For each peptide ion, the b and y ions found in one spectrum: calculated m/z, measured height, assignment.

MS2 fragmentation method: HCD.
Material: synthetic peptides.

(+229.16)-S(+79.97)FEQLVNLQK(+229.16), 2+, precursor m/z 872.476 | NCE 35
376.276:100 = y1+|731.461:96 = y4+|504.334:70 = y2+|830.530:56 = y5+|617.418:46 = y3+|397.169:39 = b1+|943.614:31 = y6+|801.338:23 = b4+
1071.672:21 = y7+|673.280:19 = b3+|914.422:17 = b5+|1200.715:15 = y8+|1347.783:15 = y9+|1013.491:12 = b6+|1127.534:6 = b7+|1240.618:3 = b8+
1368.676:3 = b9+

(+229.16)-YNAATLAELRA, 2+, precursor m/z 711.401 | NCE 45
359.240:100 = y3+|649.351:83 = b4+|750.398:82 = b5+|507.276:71 = b2+|578.314:71 = b3+|863.482:28 = b6+|246.156:24 = y2+|844.489:24 = y8+
934.520:14 = b7+|488.283:12 = y4+|773.452:12 = y7+|915.526:11 = y9+

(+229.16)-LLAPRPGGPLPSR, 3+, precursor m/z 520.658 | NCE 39
527.375:100 = b3+|780.436:85 = y8+|175.119:74 = y1+|456.338:65 = b2+|390.768:49 = b5++|343.254:46 = b1+|496.316:46 = b8++|601.385:45 = b10++
609.359:31 = y12++|683.383:29 = y7+|359.204:28 = y3+|390.722:21 = y8++|693.427:19 = b12++|569.341:17 = y5+|626.362:14 = y6+|517.299:13 = y10++
544.843:13 = b9++|552.817:13 = y11++|472.288:4 = y4+|262.151:3 = y2+|285.174:3 = y5++|313.685:2 = y6++|467.805:2 = b7++|624.428:2 = b4+
649.911:2 = b11++

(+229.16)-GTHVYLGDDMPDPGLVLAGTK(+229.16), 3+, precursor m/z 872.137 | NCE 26
534.345:100 = y3+|594.298:86 = b9++|605.382:86 = y4+|718.466:77 = y5+|765.858:66 = b12++|948.972:58 = b16++|842.896:54 = b14++|899.438:53 = b15++
1318.630:49 = b10+|817.534:44 = y6+|542.850:42 = y9++|376.276:37 = y1+|648.890:36 = y11++|1530.710:34 = b12+|1084.693:33 = y9+|659.819:26 = b10++
1296.772:26 = y11+|1187.589:23 = b9+|1005.514:22 = b17++|624.367:20 = b4+|787.430:18 = b5+|477.323:15 = y2+|1041.032:15 = b18++|829.437:12 = y14++
536.785:9 = b8++|708.345:9 = b11++|394.219:8 = b5++|525.298:7 = b3+|957.536:6 = b7+|1072.562:6 = b8+|450.761:4 = b6++

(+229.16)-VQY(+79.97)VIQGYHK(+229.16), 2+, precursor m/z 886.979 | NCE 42
376.276:100 = y1+|329.239:81 = b1+|457.297:77 = b2+|513.335:65 = y2+|700.327:48 = b3+|799.395:38 = b4+|733.419:33 = y4+|912.479:17 = b5+
676.398:15 = y3+|974.562:11 = y6+|861.478:10 = y5+|1040.538:9 = b6+|1097.559:8 = b7+|1073.630:5 = y7+|699.344:3 = b9++|1260.623:2 = b8+
1397.682:2 = b9+|1444.719:1 = y9+

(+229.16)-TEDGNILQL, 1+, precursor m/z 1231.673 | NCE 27
972.520:100 = b7+|859.436:94 = b6+|575.287:85 = b3+|1100.578:85 = b8+|746.352:46 = b5+|460.260:15 = b2+|632.309:8 = b4+|331.218:7 = b1+
901.463:1 = y8+

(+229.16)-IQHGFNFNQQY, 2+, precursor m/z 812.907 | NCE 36
463.756:100 = b6++|471.313:97 = b2+|608.372:59 = b3+|665.393:52 = b4+|926.505:50 = b6+|812.462:47 = b5+|343.254:36 = b1+|594.312:34 = b8++
537.290:31 = b7++|406.734:24 = b5++|1187.616:21 = b8+|182.081:17 = y1+|1073.573:13 = b7+|658.341:9 = b9++|310.140:4 = y2+|1315.674:2 = b9+
438.198:1 = y3+

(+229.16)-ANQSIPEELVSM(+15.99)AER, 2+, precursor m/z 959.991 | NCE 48
630.341:100 = b4+|175.119:92 = y1+|543.309:80 = b3+|301.207:72 = b1+|415.250:68 = b2+|743.425:35 = b5+|375.199:25 = y3+|304.162:13 = y2+
969.520:6 = b7+|1098.563:5 = b8+|840.478:1 = b6+|1211.647:1 = b9+

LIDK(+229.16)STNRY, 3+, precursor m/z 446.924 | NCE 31
556.799:100 = y7++|613.341:29 = y8++|499.285:21 = y6++|640.305:14 = y5+|553.273:5 = y4+|182.081:4 = y1+|227.175:4 = b2+|452.225:3 = y3+
501.295:3 = b7++|342.202:2 = b3+

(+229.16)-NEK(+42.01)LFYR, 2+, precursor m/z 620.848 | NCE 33
175.119:100 = y1+|756.445:75 = b4+|643.361:63 = b3+|903.514:40 = b5+|473.256:34 = b2+|344.213:23 = b1+|768.440:19 = y5+|598.335:14 = y4+
338.182:10 = y2+|485.251:10 = y3+|378.726:6 = b4++

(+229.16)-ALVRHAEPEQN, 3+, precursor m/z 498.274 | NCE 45
503.803:100 = b7++|133.061:78 = y1+|335.234:46 = b4++|403.764:45 = b5++|439.282:41 = b6++|414.291:29 = b2+|513.360:29 = b3+|301.207:22 = b1+
552.330:18 = b8++|616.851:18 = b9++|669.461:17 = b4+